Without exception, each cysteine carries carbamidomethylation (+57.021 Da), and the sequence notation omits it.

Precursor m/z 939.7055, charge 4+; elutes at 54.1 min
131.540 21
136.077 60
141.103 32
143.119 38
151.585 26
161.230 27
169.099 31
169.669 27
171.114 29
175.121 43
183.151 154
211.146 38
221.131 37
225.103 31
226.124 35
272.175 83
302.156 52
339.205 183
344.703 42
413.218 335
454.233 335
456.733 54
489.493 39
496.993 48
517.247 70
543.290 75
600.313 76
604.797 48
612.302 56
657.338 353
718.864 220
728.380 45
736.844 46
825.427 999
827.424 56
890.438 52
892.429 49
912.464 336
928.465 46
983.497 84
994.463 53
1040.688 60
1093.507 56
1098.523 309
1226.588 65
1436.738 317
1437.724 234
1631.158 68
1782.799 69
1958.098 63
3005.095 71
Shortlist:
- LMSQPLMETCHSVGAAYLESLPLQDASPAGGPSSPR with an M+1 precursor (0.55)
- LMSQ(+0.98)PLMETCHSVGAAYLESLPLQDASPAGGPSSPR (0.35)
A deamidated peptide is hard to tell from a heavier isotope of the unmodified one.
From protein: Tumor necrosis factor receptor superfamily member 8 (TNFRSF8, P28908) | Species: Homo sapiens
Fragment ions (first sequence): 825.427: y9, 657.338: y7, 912.464: y10, 454.233: internal-PLQD, 413.218: y9++, 1436.738: y15, 1098.523: y12, 718.864: y15++, 339.205: internal-QPL, 183.151: internal-PL-CO, 983.497: y11, 272.175: y2, 600.313: y6, 543.290: y5, 1226.588: y13, 136.077: imm Y, 612.302: internal-PLQDAS, 456.733: y10++, 604.797: y13-H2O++, 728.380: y8, 175.121: y1, 211.146: internal-PL, 141.103: internal-PA-CO, 169.099: internal-PA

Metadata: Source species: Homo sapiens. Fragmented by HCD.